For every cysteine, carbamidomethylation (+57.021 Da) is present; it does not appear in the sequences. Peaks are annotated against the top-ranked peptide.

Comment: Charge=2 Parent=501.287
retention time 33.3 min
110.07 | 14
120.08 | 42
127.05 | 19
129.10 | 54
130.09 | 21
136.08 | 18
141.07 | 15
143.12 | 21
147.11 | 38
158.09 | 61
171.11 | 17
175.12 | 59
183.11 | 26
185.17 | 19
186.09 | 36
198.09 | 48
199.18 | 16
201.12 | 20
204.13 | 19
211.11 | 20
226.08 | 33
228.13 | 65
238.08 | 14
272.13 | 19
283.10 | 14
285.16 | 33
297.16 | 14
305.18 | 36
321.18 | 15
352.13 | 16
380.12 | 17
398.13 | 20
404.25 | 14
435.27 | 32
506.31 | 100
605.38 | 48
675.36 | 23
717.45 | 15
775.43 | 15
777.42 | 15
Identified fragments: 129.10 -> y1-H2O+, 130.09 -> y1-NH3+, 147.11 -> y1+, 204.13 -> y2+, 211.11 -> b2-NH3+, 228.13 -> b2+, 272.13 -> int. VGD, 305.18 -> y3+, 404.25 -> y4+, 675.36 -> y7+
Peptide matches:
* LNVGDVVTGK, probability 99%
PTMs: none | Explained intensity: 27% | Stretches of unproven order: L1-N2, G4-V6

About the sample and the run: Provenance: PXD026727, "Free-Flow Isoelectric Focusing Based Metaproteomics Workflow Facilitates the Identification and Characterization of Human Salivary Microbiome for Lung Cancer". A metaproteomics workflow combining differential centrifugation, filtration and free-flow isoelectric focusing (FFIEF) was developed to reduce host interference and enrich low-abundant bacteria in saliva. Pooled saliva microbiome samples from healthy subjects and lung cancer patients were fractionated into 8 FFIEF fractions and compared to characterise lung cancer-associated bacteria and functions. The proteins were cleaved with trypsin. MS/MS on Q Exactive Plus, fragmentation by HCD.